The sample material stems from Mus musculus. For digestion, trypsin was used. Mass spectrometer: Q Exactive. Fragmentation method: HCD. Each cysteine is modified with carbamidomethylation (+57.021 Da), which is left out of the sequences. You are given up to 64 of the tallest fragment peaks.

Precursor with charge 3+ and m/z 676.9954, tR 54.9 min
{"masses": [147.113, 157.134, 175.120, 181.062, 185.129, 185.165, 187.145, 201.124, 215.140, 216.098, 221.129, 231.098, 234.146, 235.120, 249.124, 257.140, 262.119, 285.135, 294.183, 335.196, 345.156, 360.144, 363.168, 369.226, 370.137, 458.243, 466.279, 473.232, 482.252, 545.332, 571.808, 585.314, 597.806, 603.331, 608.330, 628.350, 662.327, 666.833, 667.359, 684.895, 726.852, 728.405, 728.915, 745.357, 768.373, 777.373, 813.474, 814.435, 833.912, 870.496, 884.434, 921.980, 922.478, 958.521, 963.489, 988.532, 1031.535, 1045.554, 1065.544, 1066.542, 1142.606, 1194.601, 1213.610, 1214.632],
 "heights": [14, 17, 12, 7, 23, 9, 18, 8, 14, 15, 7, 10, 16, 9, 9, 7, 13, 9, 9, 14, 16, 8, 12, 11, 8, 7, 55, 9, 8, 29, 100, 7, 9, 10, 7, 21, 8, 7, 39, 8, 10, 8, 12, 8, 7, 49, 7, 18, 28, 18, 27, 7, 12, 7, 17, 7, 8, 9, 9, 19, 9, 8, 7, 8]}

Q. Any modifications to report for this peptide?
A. Negative.

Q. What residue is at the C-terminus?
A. Lysine, K.

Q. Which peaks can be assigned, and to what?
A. 147.113 -> y1 +K, 234.146 -> y2 +S, 335.196 -> y3 +T, 545.332 -> y5 +PL, 1031.535 -> y9, 1194.601 -> y10 +Y, 597.806 -> y10^2, 662.327 -> y11^2 +E, 726.852 -> y12^2 +E, 777.373 -> y13^2 +T, 833.912 -> y14^2 +L, 884.434 -> y15^2 +T, 262.119 -> b3 +GGF, 363.168 -> b4 +T, 768.373 -> y13-H2O^2, 345.156 -> b4-H2O, 458.243 -> b5-H2O, 360.144 -> int TEE

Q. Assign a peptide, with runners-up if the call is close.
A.
* GGFTLTEEYDDKQPLTSK 99%

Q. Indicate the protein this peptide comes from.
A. J domain-containing protein (Slc8a1, Q8BXB3), residues 528 to 545.

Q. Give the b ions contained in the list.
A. b3 and b4.